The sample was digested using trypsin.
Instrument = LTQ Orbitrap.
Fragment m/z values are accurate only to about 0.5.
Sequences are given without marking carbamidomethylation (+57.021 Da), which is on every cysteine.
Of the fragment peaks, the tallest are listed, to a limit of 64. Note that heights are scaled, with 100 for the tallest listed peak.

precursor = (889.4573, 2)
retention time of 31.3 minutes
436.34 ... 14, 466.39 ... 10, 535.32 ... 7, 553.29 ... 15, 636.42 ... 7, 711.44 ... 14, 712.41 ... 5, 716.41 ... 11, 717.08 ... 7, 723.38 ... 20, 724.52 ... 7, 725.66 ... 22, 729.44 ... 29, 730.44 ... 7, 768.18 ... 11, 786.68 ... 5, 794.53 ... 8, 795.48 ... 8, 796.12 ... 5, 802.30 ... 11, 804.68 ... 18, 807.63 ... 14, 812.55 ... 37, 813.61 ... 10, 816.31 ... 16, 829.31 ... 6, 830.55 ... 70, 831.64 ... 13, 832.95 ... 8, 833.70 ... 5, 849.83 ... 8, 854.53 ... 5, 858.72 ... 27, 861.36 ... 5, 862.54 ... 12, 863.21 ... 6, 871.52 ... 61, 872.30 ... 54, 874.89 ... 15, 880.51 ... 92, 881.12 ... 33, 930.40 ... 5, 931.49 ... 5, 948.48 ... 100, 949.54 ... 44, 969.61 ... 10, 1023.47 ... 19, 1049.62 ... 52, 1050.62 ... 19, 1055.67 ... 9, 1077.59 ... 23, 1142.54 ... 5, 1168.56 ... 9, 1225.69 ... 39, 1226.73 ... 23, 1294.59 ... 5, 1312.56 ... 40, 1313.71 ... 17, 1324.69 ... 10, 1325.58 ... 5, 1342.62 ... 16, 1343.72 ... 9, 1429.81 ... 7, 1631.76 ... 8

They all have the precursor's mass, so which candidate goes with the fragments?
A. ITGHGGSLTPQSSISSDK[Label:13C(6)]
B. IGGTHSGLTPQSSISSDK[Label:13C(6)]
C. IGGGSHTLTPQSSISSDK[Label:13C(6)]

B
Totals of matched b and y ions: 10 for A, 14 for B and 9 for C.

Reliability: 99%
Annotation: 880.51 precursor-H2O++; 1049.62 b11+; 1312.56 y13+; 1225.69 y12+; 729.44 y7+; 1226.73 y12+ 13C; 725.66 y14++; 723.38 b8+; 1050.62 b11+ 13C; 804.68 y16++; 1313.71 y13+ 13C; 553.29 b6+; 711.44 y7-H2O+; 716.41 y14-H2O++; 466.39 b5+; 1168.56 y11+; 1055.67 y10+; 832.95 y17++; 795.48 y16-H2O++; 730.44 y7+ 13C; 535.32 b6-H2O+; 724.52 b8+ 13C; 1294.59 y13-H2O+